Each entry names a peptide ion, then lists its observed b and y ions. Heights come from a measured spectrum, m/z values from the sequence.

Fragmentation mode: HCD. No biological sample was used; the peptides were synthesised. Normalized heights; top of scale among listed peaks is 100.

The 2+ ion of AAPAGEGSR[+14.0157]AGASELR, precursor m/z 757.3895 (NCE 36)
143.08 : 4.0 (b2)
175.12 : 49.0 (y1)
240.13 : 10.0 (b3)
288.20 : 100.0 (y2)
311.17 : 2.0 (b4)
368.19 : 2.0 (b5)
417.25 : 2.0 (y3)
480.76 : 1.0 (y9++)
504.28 : 1.0 (y4)
509.28 : 35.0 (y10++)
575.31 : 2.0 (y5)
632.34 : 14.0 (y6)
686.35 : 26.0 (y14++)
703.37 : 27.0 (y7)
721.87 : 2.0 (y15++)
811.41 : 2.0 (b9)
882.44 : 1.0 (b10)
1010.50 : 1.0 (b12)
1097.53 : 2.0 (b13)
1226.58 : 61.0 (b14)
1339.66 : 14.0 (b15)

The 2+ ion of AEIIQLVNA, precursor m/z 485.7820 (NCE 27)
201.09 : 55.0 (b2)
204.10 : 100.0 (y2)
303.17 : 20.0 (y3)
314.17 : 72.0 (b3)
416.25 : 17.0 (y4)
427.26 : 33.0 (b4)
544.31 : 11.0 (y5)
555.31 : 56.0 (b5)
668.40 : 76.0 (b6)
767.47 : 20.0 (b7)

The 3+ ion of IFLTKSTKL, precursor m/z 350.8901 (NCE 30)
132.10 : 32.4 (y1)
260.20 : 32.4 (y2)
261.16 : 47.3 (b2)
288.69 : 9.5 (y5++)
339.21 : 24.3 (y6++)
361.24 : 14.9 (y3)
395.76 : 23.0 (y7++)
448.28 : 52.7 (y4)
460.28 : 6.8 (b8++)
469.29 : 23.0 (y8++)
576.37 : 31.1 (y5)
677.42 : 100.0 (y6)
790.50 : 16.2 (y7)

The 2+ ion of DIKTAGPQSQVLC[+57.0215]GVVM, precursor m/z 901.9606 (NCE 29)
150.06 : 19.0 (y1)
229.12 : 6.0 (b2)
249.13 : 100.0 (y2)
357.21 : 10.0 (b3)
405.22 : 5.0 (y4)
458.26 : 14.0 (b4)
513.76 : 13.0 (b10++)
529.30 : 41.0 (b5)
563.30 : 27.0 (b11++)
565.25 : 22.0 (y5)
586.32 : 21.0 (b6)
619.84 : 15.0 (b12++)
678.33 : 12.0 (y6)
683.37 : 9.0 (b7)
699.86 : 15.0 (b13++)
728.37 : 65.0 (b14++)
777.90 : 66.0 (b15++)
811.43 : 15.0 (b8)
827.44 : 27.0 (b16++)
898.46 : 10.0 (b9)
1026.52 : 29.0 (b10)
1125.59 : 42.0 (b11)
1217.60 : 5.0 (y11)
1238.67 : 38.0 (b12)
1274.62 : 6.0 (y12)
1398.70 : 9.0 (b13)
1455.73 : 7.0 (b14)
1554.79 : 10.0 (b15)

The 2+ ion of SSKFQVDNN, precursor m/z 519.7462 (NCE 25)
133.06 : 100.0 (y1)
175.07 : 46.0 (b2)
247.10 : 72.0 (y2)
303.17 : 27.0 (b3)
362.13 : 45.0 (y3)
450.23 : 24.0 (b4)
461.20 : 42.0 (y4)
578.29 : 57.0 (b5)
677.36 : 83.0 (b6)
792.39 : 87.0 (b7)
906.43 : 50.0 (b8)

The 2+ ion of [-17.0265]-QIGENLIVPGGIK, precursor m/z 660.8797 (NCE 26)
147.11 : 4.0 (y1)
225.12 : 3.0 (b2)
282.14 : 1.0 (b3)
317.22 : 2.0 (y3)
374.24 : 3.0 (y4)
411.19 : 7.0 (b4)
455.79 : 1.0 (y9++)
471.29 : 100.0 (y5)
525.23 : 27.0 (b5)
570.36 : 66.0 (y6)
638.31 : 86.0 (b6)
683.45 : 59.0 (y7)
751.40 : 16.0 (b7)
796.53 : 17.0 (y8)
850.47 : 2.0 (b8)
910.57 : 16.0 (y9)

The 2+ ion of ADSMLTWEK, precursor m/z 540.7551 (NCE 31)
147.11 : 13.0 (y1)
187.07 : 45.0 (b2)
274.10 : 33.0 (b3)
276.16 : 17.0 (y2)
405.14 : 2.0 (b4)
462.23 : 31.0 (y3)
563.28 : 67.0 (y4)
619.28 : 2.0 (b6)
676.37 : 100.0 (y5)
807.41 : 29.0 (y6)
894.44 : 79.0 (y7)
1009.47 : 19.0 (y8)

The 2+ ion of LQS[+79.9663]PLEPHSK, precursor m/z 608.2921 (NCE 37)
147.11 : 7.0 (y1)
234.14 : 20.0 (y2)
242.15 : 23.0 (b2)
371.20 : 22.0 (y3)
404.22 : 10.0 (y7++)
409.15 : 8.0 (b3)
468.26 : 100.0 (y4)
597.30 : 18.0 (y5)
710.38 : 9.0 (y6)
807.44 : 37.0 (y7)
974.43 : 3.0 (y8)